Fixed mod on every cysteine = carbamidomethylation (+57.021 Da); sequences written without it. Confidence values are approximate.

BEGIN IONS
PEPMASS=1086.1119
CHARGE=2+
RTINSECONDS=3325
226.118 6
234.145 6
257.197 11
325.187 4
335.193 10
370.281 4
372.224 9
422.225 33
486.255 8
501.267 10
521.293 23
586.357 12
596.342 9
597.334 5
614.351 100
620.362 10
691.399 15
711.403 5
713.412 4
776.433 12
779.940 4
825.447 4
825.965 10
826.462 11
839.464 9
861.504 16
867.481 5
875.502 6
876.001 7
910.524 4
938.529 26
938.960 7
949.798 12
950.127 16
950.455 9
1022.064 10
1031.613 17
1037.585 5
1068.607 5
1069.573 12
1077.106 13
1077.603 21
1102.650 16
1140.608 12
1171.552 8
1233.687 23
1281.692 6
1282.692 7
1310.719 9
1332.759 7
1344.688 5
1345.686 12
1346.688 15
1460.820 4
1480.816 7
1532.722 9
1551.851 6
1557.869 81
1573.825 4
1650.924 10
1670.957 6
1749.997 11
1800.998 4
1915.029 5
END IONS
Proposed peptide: KKDELPQVMAGLGIAVVSTSK
Estimated probability: 99%
Modifications: none | Calculated monoisotopic mass: 2170.2031 Da | Precursor error: +2.8 ppm | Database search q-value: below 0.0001 | Protein's organism: Photorhabdus laumondii | Measured neutral mass: 2170.209 Da | Order not fixed by the main ion series: G11-L12, G13-I14, S20-K21
Peak annotations: internal-PQ = 226.118 | y2 = 234.145 | b2 = 257.197 | internal-PQV = 325.187 | y3 = 335.193 | b3 = 372.224 | y4 = 422.225 | internal-KDEL = 486.255 | b4 = 501.267 | y5 = 521.293 | a5 = 586.357 | b5-H2O = 596.342 | b5 = 614.351 | y6 = 620.362 | y7 = 691.399 | b6 = 711.403 | b15++ = 776.433 | b16++ = 825.965 | b16++ iso1 = 826.462 | b7 = 839.464 | y9 = 861.504 | b17++ = 875.502 | b17++ iso1 = 876.001 | a8 = 910.524 | b8 = 938.529 | y20++ = 1022.064 | y11 = 1031.613 | b9 = 1069.573 | parent-H2O++ = 1077.106 | parent-NH3++ = 1077.603 | y12 = 1102.650 | b10 = 1140.608 | y13 = 1233.687 | b12 = 1310.719 | y14 = 1332.759 | y15 = 1460.820 | b14 = 1480.816 | b15 = 1551.851 | y16 = 1557.869 | b16 = 1650.924 | y17 = 1670.957 | b17 = 1749.997 | y19 = 1915.029

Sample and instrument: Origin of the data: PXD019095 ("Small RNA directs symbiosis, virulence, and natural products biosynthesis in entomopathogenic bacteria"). Sample source (organism): Photorhabdus laumondii. For digestion, trypsin was used. Run on Q Exactive.